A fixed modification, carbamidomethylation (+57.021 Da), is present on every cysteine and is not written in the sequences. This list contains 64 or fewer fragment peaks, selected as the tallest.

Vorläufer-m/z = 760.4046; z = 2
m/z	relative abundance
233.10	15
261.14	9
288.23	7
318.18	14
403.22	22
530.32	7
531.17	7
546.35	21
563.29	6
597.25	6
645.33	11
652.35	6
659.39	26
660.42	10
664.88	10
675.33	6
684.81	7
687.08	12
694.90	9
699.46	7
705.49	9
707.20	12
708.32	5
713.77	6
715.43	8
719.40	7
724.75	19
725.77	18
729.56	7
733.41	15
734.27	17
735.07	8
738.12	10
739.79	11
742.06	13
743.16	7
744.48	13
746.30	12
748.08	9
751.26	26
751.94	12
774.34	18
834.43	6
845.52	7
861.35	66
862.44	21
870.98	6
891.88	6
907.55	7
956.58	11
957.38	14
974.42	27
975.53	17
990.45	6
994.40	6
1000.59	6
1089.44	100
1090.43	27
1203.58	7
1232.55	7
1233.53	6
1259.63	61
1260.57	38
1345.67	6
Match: FIGIDLSEDEIIR - 99%
Mods: none
Molecular formula: C68H110N16O23
Mass error: +1.1 ppm
Intensity explained: 65%
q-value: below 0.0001
Species: Eubacterium limosum
Precursor neutral mass: 1518.795 Da
Residues whose order the peaks leave open: E10-I11
Interpreted peaks: {"288.23": "y2", "530.32": "y4", "645.33": "y5", "774.34": "y6", "861.35": "y7", "974.42": "y8", "1089.44": "y9", "1259.63": "y11", "687.08": "y12++", "261.14": "b2", "318.18": "b3", "546.35": "b5", "659.39": "b6", "746.30": "b7", "990.45": "b9", "1232.55": "b11", "1345.67": "b12", "957.38": "y8-NH3", "233.10": "a2", "403.22": "a4", "751.26": "precursor-H2O++", "660.42": "b6 iso1", "862.44": "y7 iso1", "975.53": "y8 iso1", "1090.43": "y9 iso1", "1233.53": "b11 iso1", "1260.57": "y11 iso1"}

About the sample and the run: Sample organism: Eubacterium limosum. The sample: strain: ATCC 8486; genome: CP019962.1; material: cells; treatment: gamma-butyrobetaine as growth substrate; dose: 50 mM; medium: defined anaerobic low salt medium. Proteolysis: trypsin. Recorded on Orbitrap Fusion. Fragment m/z values are accurate only to about 0.5.